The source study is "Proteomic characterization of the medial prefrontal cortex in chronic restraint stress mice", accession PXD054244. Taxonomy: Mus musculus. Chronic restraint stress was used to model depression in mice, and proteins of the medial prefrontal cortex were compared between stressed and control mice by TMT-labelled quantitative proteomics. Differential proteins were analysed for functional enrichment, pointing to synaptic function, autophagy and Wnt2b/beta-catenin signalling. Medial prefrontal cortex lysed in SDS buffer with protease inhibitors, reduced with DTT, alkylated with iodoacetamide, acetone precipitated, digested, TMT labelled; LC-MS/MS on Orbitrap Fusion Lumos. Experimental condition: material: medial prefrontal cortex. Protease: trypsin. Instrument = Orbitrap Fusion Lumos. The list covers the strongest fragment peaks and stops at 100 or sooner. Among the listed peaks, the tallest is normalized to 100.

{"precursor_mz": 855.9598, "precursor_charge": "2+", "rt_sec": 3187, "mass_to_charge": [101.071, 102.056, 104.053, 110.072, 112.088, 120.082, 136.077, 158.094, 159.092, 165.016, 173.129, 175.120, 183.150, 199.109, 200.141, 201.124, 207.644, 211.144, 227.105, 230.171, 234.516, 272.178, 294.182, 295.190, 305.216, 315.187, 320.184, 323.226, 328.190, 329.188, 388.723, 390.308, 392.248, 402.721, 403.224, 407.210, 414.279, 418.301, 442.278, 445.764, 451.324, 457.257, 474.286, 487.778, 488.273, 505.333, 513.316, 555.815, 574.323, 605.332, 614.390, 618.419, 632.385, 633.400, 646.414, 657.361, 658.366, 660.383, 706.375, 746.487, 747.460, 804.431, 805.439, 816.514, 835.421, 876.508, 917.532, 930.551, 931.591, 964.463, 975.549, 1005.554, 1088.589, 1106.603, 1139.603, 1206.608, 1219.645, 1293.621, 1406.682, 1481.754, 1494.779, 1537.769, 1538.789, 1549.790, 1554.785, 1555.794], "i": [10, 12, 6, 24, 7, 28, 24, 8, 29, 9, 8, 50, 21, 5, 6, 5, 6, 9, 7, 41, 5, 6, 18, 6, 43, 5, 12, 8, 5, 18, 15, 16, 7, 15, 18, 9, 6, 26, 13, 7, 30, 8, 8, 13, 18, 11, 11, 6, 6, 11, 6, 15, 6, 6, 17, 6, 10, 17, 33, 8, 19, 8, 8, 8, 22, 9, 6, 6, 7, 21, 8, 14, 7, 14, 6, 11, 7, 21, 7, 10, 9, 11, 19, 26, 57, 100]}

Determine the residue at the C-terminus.
Arginine [R].

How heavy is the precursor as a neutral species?
Neutral mass = 2 × (m/z − 1.00728) = 1709.905 Da.

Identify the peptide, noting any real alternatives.
1. [TMTpro]-LSLEEETMWLR (0.99)

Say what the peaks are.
{"175.120": "y1 +R", "474.286": "y3 +WL", "605.332": "y4 +M", "706.375": "y5 +T", "835.421": "y6 +E", "964.463": "y7 +E", "1293.621": "y10 +SLE", "418.301": "b1 +[TMTpro]-L", "505.333": "b2 +S", "618.419": "b3 +L", "747.460": "b4 +E", "876.508": "b5 +E", "1005.554": "b6 +E", "1106.603": "b7 +T", "158.094": "y1-NH3", "457.257": "y3-NH3", "1088.589": "b7-H2O", "1219.645": "b8-H2O", "390.308": "a1", "102.056": "E immonium", "104.053": "M immonium", "112.088": "R-NH3 immonium", "159.092": "W immonium", "305.216": "intact tag"}

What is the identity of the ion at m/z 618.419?
m/z 618.419 = b3; the first 3 residues (LSL), charge 1+.

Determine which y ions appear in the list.
y1, y3, y4, y5, y6, y7 and y10.

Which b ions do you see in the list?
b1, b2, b3, b4, b5, b6 and b7.